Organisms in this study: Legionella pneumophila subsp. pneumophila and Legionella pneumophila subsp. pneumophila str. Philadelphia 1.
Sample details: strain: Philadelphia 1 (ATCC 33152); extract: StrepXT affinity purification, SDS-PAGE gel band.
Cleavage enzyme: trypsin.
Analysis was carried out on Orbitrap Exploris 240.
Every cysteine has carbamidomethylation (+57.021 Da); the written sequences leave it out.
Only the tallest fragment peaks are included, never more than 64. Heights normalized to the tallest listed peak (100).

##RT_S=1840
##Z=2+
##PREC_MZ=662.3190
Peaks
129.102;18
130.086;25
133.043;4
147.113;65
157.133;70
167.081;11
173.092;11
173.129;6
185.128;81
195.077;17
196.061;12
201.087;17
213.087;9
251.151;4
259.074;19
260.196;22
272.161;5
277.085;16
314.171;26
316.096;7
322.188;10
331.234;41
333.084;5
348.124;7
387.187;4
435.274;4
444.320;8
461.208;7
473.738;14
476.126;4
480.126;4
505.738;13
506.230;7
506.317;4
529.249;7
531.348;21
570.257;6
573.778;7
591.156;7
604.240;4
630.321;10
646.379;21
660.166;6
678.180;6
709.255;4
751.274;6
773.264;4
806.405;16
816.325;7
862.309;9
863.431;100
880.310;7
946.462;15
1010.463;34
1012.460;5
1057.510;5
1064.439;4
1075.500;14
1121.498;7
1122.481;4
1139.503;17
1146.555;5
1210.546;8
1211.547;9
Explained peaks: {"147.113": "y1 +K", "260.196": "y2 +I", "331.234": "y3 +A", "444.320": "y4 +I", "531.348": "y5 +S", "646.379": "y6 +D", "806.405": "y7 +C", "863.431": "y8 +G", "1010.463": "y9 +M[+15.9949]", "505.738": "y9++", "1139.503": "y10 +E", "570.257": "y10++", "1210.546": "y11 +A", "185.128": "b2 +LA", "314.171": "b3 +E", "461.208": "b4 +M[+15.9949]", "880.310": "b8", "1064.439": "b10 +IA", "129.102": "y1-H2O", "130.086": "y1-NH3", "946.462": "y9-CH4SO", "473.738": "y9-CH4SO++", "1121.498": "y10-H2O", "1122.481": "y10-NH3", "862.309": "b8-H2O", "157.133": "a2", "630.321": "parent-CH4SO++", "173.092": "AE-CO internal", "201.087": "AE internal", "259.074": "EM[+15.9949]-H2O internal", "272.161": "SIA internal", "277.085": "EM[+15.9949] internal", "333.084": "GCD internal", "348.124": "AEM[+15.9949] internal", "387.187": "DSIA internal", "133.043": "Imm-C(cam)", "1211.547": "y11 isotope"}
Peptide candidates:
- LAEM[+15.9949]GCDSIAIK: high
Modified residues: oxidation on M4
Molecular formula: C54H94N14O20S2
Precursor error: +1.8 ppm
Matched intensity: 81%
Cleavages seen: 11 of 11
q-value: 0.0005
From protein: Oxaloacetate decarboxylase alpha subunit (lpg0466, Q5ZYA6)
Organism: Legionella pneumophila
Neutral mass: 1322.623 Da